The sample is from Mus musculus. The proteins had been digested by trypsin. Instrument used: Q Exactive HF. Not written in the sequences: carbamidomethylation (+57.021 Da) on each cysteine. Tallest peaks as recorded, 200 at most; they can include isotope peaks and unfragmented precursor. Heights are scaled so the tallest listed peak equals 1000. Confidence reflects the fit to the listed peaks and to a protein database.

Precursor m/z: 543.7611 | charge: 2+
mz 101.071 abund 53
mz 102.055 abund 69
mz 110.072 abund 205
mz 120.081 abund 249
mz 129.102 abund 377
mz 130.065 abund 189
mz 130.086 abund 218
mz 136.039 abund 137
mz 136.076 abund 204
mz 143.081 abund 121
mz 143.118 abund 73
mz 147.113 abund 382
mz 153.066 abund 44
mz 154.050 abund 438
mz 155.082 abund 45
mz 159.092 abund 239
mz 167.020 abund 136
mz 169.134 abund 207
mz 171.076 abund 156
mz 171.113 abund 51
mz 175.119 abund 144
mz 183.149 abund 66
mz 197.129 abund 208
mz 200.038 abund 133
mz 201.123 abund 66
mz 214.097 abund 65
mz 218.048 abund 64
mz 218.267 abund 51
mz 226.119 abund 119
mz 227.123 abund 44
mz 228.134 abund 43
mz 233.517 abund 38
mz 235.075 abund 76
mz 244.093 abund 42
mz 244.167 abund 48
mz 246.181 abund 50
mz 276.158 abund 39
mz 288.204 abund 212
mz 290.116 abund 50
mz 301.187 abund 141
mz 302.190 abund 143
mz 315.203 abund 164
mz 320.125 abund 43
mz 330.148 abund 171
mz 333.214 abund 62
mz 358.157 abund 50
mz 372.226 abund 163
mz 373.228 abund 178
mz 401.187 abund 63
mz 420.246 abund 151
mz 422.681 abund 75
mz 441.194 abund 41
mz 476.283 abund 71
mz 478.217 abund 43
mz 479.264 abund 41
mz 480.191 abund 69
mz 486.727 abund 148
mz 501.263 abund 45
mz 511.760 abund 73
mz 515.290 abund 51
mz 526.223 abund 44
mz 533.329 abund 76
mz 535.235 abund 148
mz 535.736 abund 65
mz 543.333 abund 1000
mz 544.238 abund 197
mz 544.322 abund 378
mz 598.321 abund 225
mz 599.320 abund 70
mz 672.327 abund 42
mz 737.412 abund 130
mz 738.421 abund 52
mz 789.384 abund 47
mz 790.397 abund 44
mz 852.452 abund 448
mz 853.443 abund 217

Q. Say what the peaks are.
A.
- imm F, 120.081
- y1-18, 129.102
- y1-17, 130.086
- y1, 147.113
- b2-64, 171.076
- b2, 235.075
- y2, 246.181
- y3-18, 315.203
- internal-DGF, 320.125
- y3, 333.214
- y4, 420.246
- precursor-64^2, 511.760
- y5, 533.329
- y8, 852.452

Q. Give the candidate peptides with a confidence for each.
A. SM(ox)DGFLSSVK
Est. probability: 99%

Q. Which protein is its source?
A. DCC-interacting protein 13-beta (Appl2, Q8K3G9), residues 221 to 230.

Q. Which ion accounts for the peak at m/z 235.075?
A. The peak at m/z 235.075 is b2: the first 2 residues (SM), charge 1+.